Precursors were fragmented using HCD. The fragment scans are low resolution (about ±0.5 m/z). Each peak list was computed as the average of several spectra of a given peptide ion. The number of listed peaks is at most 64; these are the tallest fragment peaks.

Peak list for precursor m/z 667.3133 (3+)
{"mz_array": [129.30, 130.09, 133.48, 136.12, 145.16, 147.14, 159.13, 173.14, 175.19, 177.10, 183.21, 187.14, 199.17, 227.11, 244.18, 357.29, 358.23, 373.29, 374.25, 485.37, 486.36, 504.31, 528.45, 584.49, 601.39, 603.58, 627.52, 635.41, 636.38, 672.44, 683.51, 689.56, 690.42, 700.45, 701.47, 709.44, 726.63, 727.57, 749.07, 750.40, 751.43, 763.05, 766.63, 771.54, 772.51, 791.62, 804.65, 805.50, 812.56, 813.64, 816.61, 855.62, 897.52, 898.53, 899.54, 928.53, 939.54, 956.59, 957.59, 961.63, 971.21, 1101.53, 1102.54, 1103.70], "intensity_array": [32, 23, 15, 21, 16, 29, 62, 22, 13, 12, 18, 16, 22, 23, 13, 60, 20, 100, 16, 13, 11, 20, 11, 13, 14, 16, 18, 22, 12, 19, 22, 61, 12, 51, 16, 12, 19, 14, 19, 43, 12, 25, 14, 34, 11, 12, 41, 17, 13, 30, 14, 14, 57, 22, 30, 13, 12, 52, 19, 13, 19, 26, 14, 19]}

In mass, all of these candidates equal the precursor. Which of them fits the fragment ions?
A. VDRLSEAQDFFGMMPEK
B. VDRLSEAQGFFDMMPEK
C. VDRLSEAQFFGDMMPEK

B
In terms of matched b and y ions, the counts are 11 for A, 15 for B and 12 for C.

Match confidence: secure
Fragment annotation: y1 (147.14); y3 (373.29); y4 (504.31); y5 (635.41); y6 (750.40); y7 (897.52); y9 (1101.53); b6 (700.45); b7 (771.54); b8 (899.54); b9 (956.59); b10 (1103.70); b13++ (749.07); a6 (672.44); a2 or y3++ (187.14); b12++ or b6-NH3 (683.51); y3 M+1 (374.25); y5 M+1 (636.38); b6 M+1 (701.47); y6 M+1 (751.43); b7 M+1 (772.51); y7 M+1 (898.53); b9 M+1 (957.59); y9 M+1 (1102.54)